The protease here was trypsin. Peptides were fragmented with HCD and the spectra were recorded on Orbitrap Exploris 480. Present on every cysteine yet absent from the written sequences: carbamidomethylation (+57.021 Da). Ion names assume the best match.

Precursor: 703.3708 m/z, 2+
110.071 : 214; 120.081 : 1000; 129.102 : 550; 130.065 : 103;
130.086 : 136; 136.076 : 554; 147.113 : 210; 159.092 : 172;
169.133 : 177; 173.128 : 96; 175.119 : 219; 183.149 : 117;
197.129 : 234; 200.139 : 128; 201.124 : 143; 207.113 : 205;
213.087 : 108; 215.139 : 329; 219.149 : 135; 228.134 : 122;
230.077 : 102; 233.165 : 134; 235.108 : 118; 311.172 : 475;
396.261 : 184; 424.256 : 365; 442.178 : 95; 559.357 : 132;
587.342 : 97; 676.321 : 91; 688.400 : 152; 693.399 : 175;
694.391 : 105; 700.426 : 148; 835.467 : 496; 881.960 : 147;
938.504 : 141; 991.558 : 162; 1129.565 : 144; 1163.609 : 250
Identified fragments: immonium F = 120.081, y7 = 835.467, a2 = 215.139, y11 = 1163.609, y1 = 175.119, y9 = 991.558, y6 = 688.400, y5 = 559.357, GDG internal = 230.077
First choice: ELGDGVFEVLATR
Probability correct: 99%
Elemental formula: C62H100N16O21; Calculated mass: 1404.7249 Da; Bond coverage: 6 of 12; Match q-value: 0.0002; Precursor neutral mass: 1404.727 Da; Termini: one end was not made by the enzyme